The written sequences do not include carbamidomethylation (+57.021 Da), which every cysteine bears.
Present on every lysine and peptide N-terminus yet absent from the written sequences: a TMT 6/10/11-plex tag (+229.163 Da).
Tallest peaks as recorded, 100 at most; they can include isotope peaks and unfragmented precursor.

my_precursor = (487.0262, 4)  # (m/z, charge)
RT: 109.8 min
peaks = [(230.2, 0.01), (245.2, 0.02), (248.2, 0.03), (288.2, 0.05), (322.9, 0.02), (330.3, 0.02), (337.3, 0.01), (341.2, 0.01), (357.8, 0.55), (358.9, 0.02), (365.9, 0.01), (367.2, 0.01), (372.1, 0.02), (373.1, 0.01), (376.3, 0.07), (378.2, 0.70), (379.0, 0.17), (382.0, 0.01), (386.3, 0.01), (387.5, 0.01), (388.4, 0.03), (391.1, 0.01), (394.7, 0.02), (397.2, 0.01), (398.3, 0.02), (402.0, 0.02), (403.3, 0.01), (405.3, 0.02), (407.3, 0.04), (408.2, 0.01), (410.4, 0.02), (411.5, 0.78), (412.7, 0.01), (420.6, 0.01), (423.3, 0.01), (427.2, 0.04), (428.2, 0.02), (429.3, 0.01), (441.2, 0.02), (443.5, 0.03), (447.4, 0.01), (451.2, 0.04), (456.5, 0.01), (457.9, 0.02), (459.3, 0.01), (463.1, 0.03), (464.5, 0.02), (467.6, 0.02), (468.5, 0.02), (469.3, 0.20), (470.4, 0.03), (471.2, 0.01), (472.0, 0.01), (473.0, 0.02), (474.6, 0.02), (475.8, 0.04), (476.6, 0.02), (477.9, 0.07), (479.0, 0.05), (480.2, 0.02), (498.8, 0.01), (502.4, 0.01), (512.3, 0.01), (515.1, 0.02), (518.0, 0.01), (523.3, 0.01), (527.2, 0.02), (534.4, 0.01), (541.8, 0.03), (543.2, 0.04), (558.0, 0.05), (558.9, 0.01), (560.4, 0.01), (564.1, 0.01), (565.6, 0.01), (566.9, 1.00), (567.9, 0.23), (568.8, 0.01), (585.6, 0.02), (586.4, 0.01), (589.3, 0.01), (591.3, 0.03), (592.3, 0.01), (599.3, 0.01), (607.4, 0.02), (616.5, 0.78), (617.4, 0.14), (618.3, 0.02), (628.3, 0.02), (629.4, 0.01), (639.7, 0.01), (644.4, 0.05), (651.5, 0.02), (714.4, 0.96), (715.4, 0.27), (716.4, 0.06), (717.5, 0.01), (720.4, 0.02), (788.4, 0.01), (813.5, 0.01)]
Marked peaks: 288.2 y_2 +IR | 714.4 y_6 | 357.8 y_6^2 | 407.3 y_7^2 +V | 644.4 b_4 | 566.9 b_6^2 +MK | 616.5 b_7^2 +V | 715.4 y_6 13C
Sequences that fit:
* VEGEMKVPDVDIR	confident, 99%
Modified residues: only the fixed ones
Chemical formula: C79[13C]8H147N19[15N]2O26S
Protein: Neuroblast differentiation-associated protein AHNAK (AHNAK, Q09666)
Organism: Homo sapiens
Observed mass: 1944.076 Da

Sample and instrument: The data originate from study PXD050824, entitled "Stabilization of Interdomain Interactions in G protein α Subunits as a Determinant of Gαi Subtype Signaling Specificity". The biological material was derived from Homo sapiens. Proteins were digested with trypsin. Instrument: Orbitrap Fusion; fragmentation: CID. Fragment masses are of low resolution, good to about 0.5 m/z.